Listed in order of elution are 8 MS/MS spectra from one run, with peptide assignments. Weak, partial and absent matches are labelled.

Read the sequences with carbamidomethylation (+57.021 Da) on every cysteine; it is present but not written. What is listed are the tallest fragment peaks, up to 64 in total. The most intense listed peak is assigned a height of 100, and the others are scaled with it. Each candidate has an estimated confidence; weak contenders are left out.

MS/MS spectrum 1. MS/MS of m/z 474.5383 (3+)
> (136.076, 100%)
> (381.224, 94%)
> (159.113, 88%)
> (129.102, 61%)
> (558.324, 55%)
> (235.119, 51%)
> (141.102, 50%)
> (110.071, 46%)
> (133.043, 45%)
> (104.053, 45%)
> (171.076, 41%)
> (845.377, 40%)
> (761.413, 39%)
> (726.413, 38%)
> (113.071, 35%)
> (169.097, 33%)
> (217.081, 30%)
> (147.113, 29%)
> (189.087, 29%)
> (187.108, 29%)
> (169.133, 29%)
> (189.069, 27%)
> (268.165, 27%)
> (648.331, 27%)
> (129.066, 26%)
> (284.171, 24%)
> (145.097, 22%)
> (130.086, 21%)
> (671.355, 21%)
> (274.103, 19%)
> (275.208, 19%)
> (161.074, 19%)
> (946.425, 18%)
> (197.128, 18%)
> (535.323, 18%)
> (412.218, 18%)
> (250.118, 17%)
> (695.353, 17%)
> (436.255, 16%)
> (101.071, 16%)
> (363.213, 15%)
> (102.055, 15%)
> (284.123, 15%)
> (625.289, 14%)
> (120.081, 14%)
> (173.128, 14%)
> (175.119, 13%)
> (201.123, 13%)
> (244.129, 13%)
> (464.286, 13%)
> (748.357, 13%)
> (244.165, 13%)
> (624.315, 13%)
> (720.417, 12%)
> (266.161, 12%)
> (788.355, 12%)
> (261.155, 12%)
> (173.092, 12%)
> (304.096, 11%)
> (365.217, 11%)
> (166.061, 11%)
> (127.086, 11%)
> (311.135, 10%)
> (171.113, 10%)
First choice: TDGMATGYEDPHK
ID confidence: near certain
Precursor error: +0.1 ppm; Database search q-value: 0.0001; Neutral mass: 1420.593 Da; Stretches of unproven order: T1-D2, M4-A5, E9-D10
Peak identities:
> (136.076, 100%) (Y immonium)
> (381.224, 94%) (y3)
> (159.113, 88%) (?)
> (129.102, 61%) (y1-H2O)
> (558.324, 55%) (?)
> (235.119, 51%) (?)
> (141.102, 50%) (?)
> (110.071, 46%) (H immonium)
> (133.043, 45%) (?)
> (104.053, 45%) (M immonium)
> (171.076, 41%) (?)
> (845.377, 40%) (y7)
> (761.413, 39%) (?)
> (726.413, 38%) (?)
> (113.071, 35%) (?)
> (169.097, 33%) (?)
> (217.081, 30%) (b2)
> (147.113, 29%) (y1)
> (189.087, 29%) (a2)
> (187.108, 29%) (?)
> (169.133, 29%) (?)
> (189.069, 27%) (?)
> (268.165, 27%) (?)
> (648.331, 27%) (?)
> (129.066, 26%) (?)
> (284.171, 24%) (y2)
> (145.097, 22%) (?)
> (130.086, 21%) (y1-NH3)
> (671.355, 21%) (?)
> (274.103, 19%) (b3)
> (275.208, 19%) (?)
> (161.074, 19%) (?)
> (946.425, 18%) (y8)
> (197.128, 18%) (?)
> (535.323, 18%) (?)
> (412.218, 18%) (?)
> (250.118, 17%) (?)
> (695.353, 17%) (?)
> (436.255, 16%) (?)
> (101.071, 16%) (?)
> (363.213, 15%) (y3-H2O)
> (102.055, 15%) (E immonium)
> (284.123, 15%) (?)
> (625.289, 14%) (y5)
> (120.081, 14%) (?)
> (173.128, 14%) (?)
> (175.119, 13%) (?)
> (201.123, 13%) (?)
> (244.129, 13%) (?)
> (464.286, 13%) (?)
> (748.357, 13%) (?)
> (244.165, 13%) (?)
> (624.315, 13%) (?)
> (720.417, 12%) (?)
> (266.161, 12%) (y2-H2O)
> (788.355, 12%) (y6)
> (261.155, 12%) (?)
> (173.092, 12%) (?)
> (304.096, 11%) (int(DGM))
> (365.217, 11%) (?)
> (166.061, 11%) (?)
> (127.086, 11%) (?)
> (311.135, 10%) (?)
> (171.113, 10%) (?)
Further peaks fit a co-eluting peptide: APPVAVCPAPADKK [z=3] - b2 169.097, y2 275.208, b4 365.217, b5 436.255, b6 535.323, y5 558.324, b7 695.353, y7 726.413

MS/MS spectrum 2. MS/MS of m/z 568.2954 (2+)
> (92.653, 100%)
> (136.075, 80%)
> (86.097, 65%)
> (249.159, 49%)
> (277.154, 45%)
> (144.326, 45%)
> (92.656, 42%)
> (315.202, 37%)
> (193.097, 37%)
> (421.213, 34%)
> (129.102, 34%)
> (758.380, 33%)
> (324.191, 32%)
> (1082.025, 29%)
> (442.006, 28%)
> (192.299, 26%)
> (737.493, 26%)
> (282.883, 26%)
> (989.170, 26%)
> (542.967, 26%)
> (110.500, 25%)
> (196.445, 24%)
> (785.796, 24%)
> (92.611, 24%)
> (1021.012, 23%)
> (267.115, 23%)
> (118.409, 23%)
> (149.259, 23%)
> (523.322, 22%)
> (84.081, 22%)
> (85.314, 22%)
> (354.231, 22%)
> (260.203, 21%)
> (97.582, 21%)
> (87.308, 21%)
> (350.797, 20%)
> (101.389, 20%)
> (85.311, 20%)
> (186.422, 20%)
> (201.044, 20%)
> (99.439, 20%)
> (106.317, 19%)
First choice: LYTPSVCPAK
ID confidence: very likely
Precursor error: +1.7 ppm; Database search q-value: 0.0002; Neutral mass: 1134.576 Da; Stretches of unproven order: L1-Y2, P4-C7, P8-K10
Peak identities:
> (92.653, 100%) (?)
> (136.075, 80%) (Y immonium)
> (86.097, 65%) (L/I immonium)
> (249.159, 49%) (a2)
> (277.154, 45%) (b2)
> (144.326, 45%) (?)
> (92.656, 42%) (?)
> (315.202, 37%) (y3)
> (193.097, 37%) (?)
> (421.213, 34%) (y8-H2O²⁺)
> (129.102, 34%) (y1-H2O)
> (758.380, 33%) (y7)
> (324.191, 32%) (?)
> (1082.025, 29%) (?)
> (442.006, 28%) (?)
> (192.299, 26%) (?)
> (737.493, 26%) (?)
> (282.883, 26%) (?)
> (989.170, 26%) (?)
> (542.967, 26%) (?)
> (110.500, 25%) (?)
> (196.445, 24%) (?)
> (785.796, 24%) (?)
> (92.611, 24%) (?)
> (1021.012, 23%) (?)
> (267.115, 23%) (?)
> (118.409, 23%) (?)
> (149.259, 23%) (?)
> (523.322, 22%) (?)
> (84.081, 22%) (K-NH3 immonium)
> (85.314, 22%) (?)
> (354.231, 22%) (?)
> (260.203, 21%) (?)
> (97.582, 21%) (?)
> (87.308, 21%) (?)
> (350.797, 20%) (?)
> (101.389, 20%) (?)
> (85.311, 20%) (?)
> (186.422, 20%) (?)
> (201.044, 20%) (?)
> (99.439, 20%) (?)
> (106.317, 19%) (?)

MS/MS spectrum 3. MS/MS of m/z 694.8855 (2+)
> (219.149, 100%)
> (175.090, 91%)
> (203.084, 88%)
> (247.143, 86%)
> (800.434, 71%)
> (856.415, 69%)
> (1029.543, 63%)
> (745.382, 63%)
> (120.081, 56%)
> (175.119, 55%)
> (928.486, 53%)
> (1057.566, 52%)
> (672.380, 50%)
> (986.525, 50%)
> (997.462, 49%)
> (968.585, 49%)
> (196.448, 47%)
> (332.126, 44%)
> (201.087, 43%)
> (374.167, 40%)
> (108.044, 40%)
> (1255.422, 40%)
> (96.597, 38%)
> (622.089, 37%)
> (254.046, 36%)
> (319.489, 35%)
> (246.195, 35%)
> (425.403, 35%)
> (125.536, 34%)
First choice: VFITQQQQIQR
ID confidence: near certain
Precursor error: -0.5 ppm; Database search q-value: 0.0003; Neutral mass: 1387.756 Da; Stretches of unproven order: V1-F2, Q7-Q10
Peak identities:
> (219.149, 100%) (a2)
> (175.090, 91%) (?)
> (203.084, 88%) (?)
> (247.143, 86%) (b2)
> (800.434, 71%) (y6)
> (856.415, 69%) (?)
> (1029.543, 63%) (y8)
> (745.382, 63%) (?)
> (120.081, 56%) (F immonium)
> (175.119, 55%) (y1)
> (928.486, 53%) (y7)
> (1057.566, 52%) (?)
> (672.380, 50%) (y5)
> (986.525, 50%) (?)
> (997.462, 49%) (?)
> (968.585, 49%) (?)
> (196.448, 47%) (?)
> (332.126, 44%) (?)
> (201.087, 43%) (?)
> (374.167, 40%) (?)
> (108.044, 40%) (?)
> (1255.422, 40%) (?)
> (96.597, 38%) (?)
> (622.089, 37%) (?)
> (254.046, 36%) (?)
> (319.489, 35%) (?)
> (246.195, 35%) (?)
> (425.403, 35%) (?)
> (125.536, 34%) (?)

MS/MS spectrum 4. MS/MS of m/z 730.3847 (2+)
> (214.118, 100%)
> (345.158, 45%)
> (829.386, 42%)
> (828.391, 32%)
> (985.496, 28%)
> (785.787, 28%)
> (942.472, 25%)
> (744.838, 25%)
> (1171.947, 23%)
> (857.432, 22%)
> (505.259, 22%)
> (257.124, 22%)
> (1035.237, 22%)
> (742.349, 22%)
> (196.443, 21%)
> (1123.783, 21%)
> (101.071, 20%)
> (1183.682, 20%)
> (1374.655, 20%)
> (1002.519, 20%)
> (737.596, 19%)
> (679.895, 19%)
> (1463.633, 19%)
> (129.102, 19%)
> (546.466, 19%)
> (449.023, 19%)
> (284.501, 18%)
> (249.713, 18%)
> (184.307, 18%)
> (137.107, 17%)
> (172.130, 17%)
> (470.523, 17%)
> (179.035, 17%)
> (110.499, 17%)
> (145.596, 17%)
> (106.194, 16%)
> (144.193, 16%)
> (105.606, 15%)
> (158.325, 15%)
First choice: VNMLQQQLTQEK
ID confidence: very likely
Precursor error: +3.3 ppm; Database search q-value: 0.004; Neutral mass: 1458.755 Da; Stretches of unproven order: V1-N2, Q5-L8, T9-K12
Peak identities:
> (214.118, 100%) (b2)
> (345.158, 45%) (b3)
> (829.386, 42%) (?)
> (828.391, 32%) (?)
> (985.496, 28%) (y8-NH3)
> (785.787, 28%) (?)
> (942.472, 25%) (?)
> (744.838, 25%) (?)
> (1171.947, 23%) (?)
> (857.432, 22%) (y7-NH3)
> (505.259, 22%) (y4)
> (257.124, 22%) (?)
> (1035.237, 22%) (?)
> (742.349, 22%) (?)
> (196.443, 21%) (?)
> (1123.783, 21%) (?)
> (101.071, 20%) (Q immonium)
> (1183.682, 20%) (?)
> (1374.655, 20%) (?)
> (1002.519, 20%) (y8)
> (737.596, 19%) (?)
> (679.895, 19%) (?)
> (1463.633, 19%) (?)
> (129.102, 19%) (y1-H2O)
> (546.466, 19%) (?)
> (449.023, 19%) (?)
> (284.501, 18%) (?)
> (249.713, 18%) (?)
> (184.307, 18%) (?)
> (137.107, 17%) (?)
> (172.130, 17%) (?)
> (470.523, 17%) (?)
> (179.035, 17%) (?)
> (110.499, 17%) (?)
> (145.596, 17%) (?)
> (106.194, 16%) (?)
> (144.193, 16%) (?)
> (105.606, 15%) (?)
> (158.325, 15%) (?)

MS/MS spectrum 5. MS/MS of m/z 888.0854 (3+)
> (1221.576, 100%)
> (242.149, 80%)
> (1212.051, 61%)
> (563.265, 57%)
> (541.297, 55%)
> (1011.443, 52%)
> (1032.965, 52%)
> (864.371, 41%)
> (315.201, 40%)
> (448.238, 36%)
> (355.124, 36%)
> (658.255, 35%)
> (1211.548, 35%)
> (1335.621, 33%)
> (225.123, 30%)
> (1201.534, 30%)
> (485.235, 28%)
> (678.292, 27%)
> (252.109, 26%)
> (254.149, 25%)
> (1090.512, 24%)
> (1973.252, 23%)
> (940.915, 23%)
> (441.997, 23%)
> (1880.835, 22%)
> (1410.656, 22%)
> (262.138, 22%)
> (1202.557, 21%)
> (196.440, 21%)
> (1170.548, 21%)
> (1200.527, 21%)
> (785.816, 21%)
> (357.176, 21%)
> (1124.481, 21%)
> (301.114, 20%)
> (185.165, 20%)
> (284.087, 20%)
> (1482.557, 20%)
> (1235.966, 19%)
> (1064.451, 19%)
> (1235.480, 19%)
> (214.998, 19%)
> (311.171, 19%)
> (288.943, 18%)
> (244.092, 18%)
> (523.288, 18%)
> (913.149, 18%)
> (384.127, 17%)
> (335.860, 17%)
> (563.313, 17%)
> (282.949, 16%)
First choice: LQGDALSVGGYEHNPIFWDDVSDK
ID confidence: very likely
Precursor error: -0.1 ppm; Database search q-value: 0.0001; Neutral mass: 2661.234 Da; Stretches of unproven order: L1-Q2, G3-A5, S7-H13, P15-I16, V21-S22, D23-K24
Peak identities:
> (1221.576, 100%) (y10)
> (242.149, 80%) (b2)
> (1212.051, 61%) (?)
> (563.265, 57%) (y5)
> (541.297, 55%) (?)
> (1011.443, 52%) (y8)
> (1032.965, 52%) (y18²⁺)
> (864.371, 41%) (y7)
> (315.201, 40%) (?)
> (448.238, 36%) (y4)
> (355.124, 36%) (?)
> (658.255, 35%) (?)
> (1211.548, 35%) (?)
> (1335.621, 33%) (y11)
> (225.123, 30%) (b2-NH3)
> (1201.534, 30%) (?)
> (485.235, 28%) (b5)
> (678.292, 27%) (y6)
> (252.109, 26%) (?)
> (254.149, 25%) (?)
> (1090.512, 24%) (?)
> (1973.252, 23%) (?)
> (940.915, 23%) (?)
> (441.997, 23%) (?)
> (1880.835, 22%) (?)
> (1410.656, 22%) (?)
> (262.138, 22%) (y2)
> (1202.557, 21%) (?)
> (196.440, 21%) (?)
> (1170.548, 21%) (?)
> (1200.527, 21%) (?)
> (785.816, 21%) (?)
> (357.176, 21%) (int(GDAL))
> (1124.481, 21%) (?)
> (301.114, 20%) (int(QGD))
> (185.165, 20%) (?)
> (284.087, 20%) (?)
> (1482.557, 20%) (?)
> (1235.966, 19%) (?)
> (1064.451, 19%) (?)
> (1235.480, 19%) (?)
> (214.998, 19%) (?)
> (311.171, 19%) (?)
> (288.943, 18%) (?)
> (244.092, 18%) (int(GDA))
> (523.288, 18%) (?)
> (913.149, 18%) (?)
> (384.127, 17%) (?)
> (335.860, 17%) (?)
> (563.313, 17%) (?)
> (282.949, 16%) (?)

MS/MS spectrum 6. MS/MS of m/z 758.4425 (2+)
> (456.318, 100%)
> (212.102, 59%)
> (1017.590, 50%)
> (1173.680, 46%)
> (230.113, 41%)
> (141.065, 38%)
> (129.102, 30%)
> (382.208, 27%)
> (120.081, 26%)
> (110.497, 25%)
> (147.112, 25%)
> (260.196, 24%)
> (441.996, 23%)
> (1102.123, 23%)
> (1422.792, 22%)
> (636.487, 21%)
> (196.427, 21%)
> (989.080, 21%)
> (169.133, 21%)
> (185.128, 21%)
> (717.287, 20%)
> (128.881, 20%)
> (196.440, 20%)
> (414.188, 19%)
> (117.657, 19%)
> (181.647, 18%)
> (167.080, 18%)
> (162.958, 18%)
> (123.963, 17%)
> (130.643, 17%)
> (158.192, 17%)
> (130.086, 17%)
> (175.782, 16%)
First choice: GTALGVAEFLTPVLK
ID confidence: very likely
Precursor error: -0.3 ppm; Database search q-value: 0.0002; Neutral mass: 1514.870 Da; Stretches of unproven order: G1-A3, G5-V6, A7-T11, P12-V13
Peak identities:
> (456.318, 100%) (y4)
> (212.102, 59%) (b3-H2O)
> (1017.590, 50%) (y9)
> (1173.680, 46%) (y11)
> (230.113, 41%) (b3)
> (141.065, 38%) (b2-H2O)
> (129.102, 30%) (y1-H2O)
> (382.208, 27%) (b5-H2O)
> (120.081, 26%) (F immonium)
> (110.497, 25%) (?)
> (147.112, 25%) (y1)
> (260.196, 24%) (y2)
> (441.996, 23%) (?)
> (1102.123, 23%) (?)
> (1422.792, 22%) (?)
> (636.487, 21%) (?)
> (196.427, 21%) (?)
> (989.080, 21%) (?)
> (169.133, 21%) (?)
> (185.128, 21%) (int(AL))
> (717.287, 20%) (?)
> (128.881, 20%) (?)
> (196.440, 20%) (?)
> (414.188, 19%) (?)
> (117.657, 19%) (?)
> (181.647, 18%) (?)
> (167.080, 18%) (?)
> (162.958, 18%) (?)
> (123.963, 17%) (?)
> (130.643, 17%) (?)
> (158.192, 17%) (?)
> (130.086, 17%) (y1-NH3)
> (175.782, 16%) (?)

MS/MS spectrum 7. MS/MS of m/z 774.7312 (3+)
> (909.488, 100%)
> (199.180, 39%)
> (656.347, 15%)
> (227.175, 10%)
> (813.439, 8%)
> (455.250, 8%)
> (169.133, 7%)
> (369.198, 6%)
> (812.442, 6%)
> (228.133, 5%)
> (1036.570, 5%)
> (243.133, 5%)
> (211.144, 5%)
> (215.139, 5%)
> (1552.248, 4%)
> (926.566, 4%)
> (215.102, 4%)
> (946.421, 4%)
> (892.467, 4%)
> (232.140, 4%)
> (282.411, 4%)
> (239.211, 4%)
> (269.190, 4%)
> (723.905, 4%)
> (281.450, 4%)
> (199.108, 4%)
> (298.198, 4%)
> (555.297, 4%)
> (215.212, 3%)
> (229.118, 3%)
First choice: LIEDVEEMLNNLPGVTSVHGR
ID confidence: very likely
Precursor error: +1.4 ppm; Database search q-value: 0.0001; Neutral mass: 2321.172 Da; Stretches of unproven order: E3-L12, G14-V15, S17-V18, G20-R21
Peak identities:
> (909.488, 100%) (y9)
> (199.180, 39%) (a2)
> (656.347, 15%) (y6)
> (227.175, 10%) (b2)
> (813.439, 8%) (?)
> (455.250, 8%) (y9²⁺)
> (169.133, 7%) (?)
> (369.198, 6%) (y3)
> (812.442, 6%) (y8)
> (228.133, 5%) (int(LN))
> (1036.570, 5%) (?)
> (243.133, 5%) (int(IE))
> (211.144, 5%) (int(LP))
> (215.139, 5%) (int(IE-CO))
> (1552.248, 4%) (?)
> (926.566, 4%) (?)
> (215.102, 4%) (int(DV))
> (946.421, 4%) (?)
> (892.467, 4%) (y9-NH3)
> (232.140, 4%) (y2)
> (282.411, 4%) (?)
> (239.211, 4%) (?)
> (269.190, 4%) (?)
> (723.905, 4%) (?)
> (281.450, 4%) (?)
> (199.108, 4%) (?)
> (298.198, 4%) (?)
> (555.297, 4%) (y5)
> (215.212, 3%) (?)
> (229.118, 3%) (int(VE))

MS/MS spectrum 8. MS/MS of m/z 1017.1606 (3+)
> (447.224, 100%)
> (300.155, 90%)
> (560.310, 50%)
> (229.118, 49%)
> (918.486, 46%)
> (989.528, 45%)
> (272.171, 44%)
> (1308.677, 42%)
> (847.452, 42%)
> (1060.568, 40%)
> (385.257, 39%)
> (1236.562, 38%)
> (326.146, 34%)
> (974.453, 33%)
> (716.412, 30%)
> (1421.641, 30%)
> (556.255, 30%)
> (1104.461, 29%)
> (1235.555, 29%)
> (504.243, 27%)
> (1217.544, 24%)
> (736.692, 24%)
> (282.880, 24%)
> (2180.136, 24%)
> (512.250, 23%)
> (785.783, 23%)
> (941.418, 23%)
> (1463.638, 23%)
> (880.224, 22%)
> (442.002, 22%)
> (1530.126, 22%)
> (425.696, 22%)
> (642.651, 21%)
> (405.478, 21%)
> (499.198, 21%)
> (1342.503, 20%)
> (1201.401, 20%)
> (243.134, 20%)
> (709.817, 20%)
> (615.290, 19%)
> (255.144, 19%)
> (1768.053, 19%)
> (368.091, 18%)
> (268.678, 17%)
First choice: DLAFIQDPDGYWIEILSPNNMVSLMAP
ID confidence: toss-up
Neutral mass: 3048.460 Da
Peak identities:
> (447.224, 100%) (b4)
> (300.155, 90%) (b3)
> (560.310, 50%) (b5)
> (229.118, 49%) (b2)
> (918.486, 46%) (?)
> (989.528, 45%) (?)
> (272.171, 44%) (?)
> (1308.677, 42%) (?)
> (847.452, 42%) (?)
> (1060.568, 40%) (?)
> (385.257, 39%) (?)
> (1236.562, 38%) (b11+i)
> (326.146, 34%) (int(PNN))
> (974.453, 33%) (?)
> (716.412, 30%) (?)
> (1421.641, 30%) (b12)
> (556.255, 30%) (int(PNNMV))
> (1104.461, 29%) (?)
> (1235.555, 29%) (b11)
> (504.243, 27%) (int(FIQD))
> (1217.544, 24%) (b11-H2O)
> (736.692, 24%) (?)
> (282.880, 24%) (?)
> (2180.136, 24%) (?)
> (512.250, 23%) (?)
> (785.783, 23%) (?)
> (941.418, 23%) (?)
> (1463.638, 23%) (?)
> (880.224, 22%) (?)
> (442.002, 22%) (?)
> (1530.126, 22%) (?)
> (425.696, 22%) (?)
> (642.651, 21%) (?)
> (405.478, 21%) (?)
> (499.198, 21%) (?)
> (1342.503, 20%) (?)
> (1201.401, 20%) (?)
> (243.134, 20%) (?)
> (709.817, 20%) (?)
> (615.290, 19%) (?)
> (255.144, 19%) (?)
> (1768.053, 19%) (?)
> (368.091, 18%) (?)
> (268.678, 17%) (?)

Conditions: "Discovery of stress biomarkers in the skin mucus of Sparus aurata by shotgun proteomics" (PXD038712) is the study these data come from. Source organism: Sparus aurata. Conditions of this sample: material: skin mucus; treatment: hypoxia. Digestion of the proteins employed trypsin. Source instrument: Q Exactive.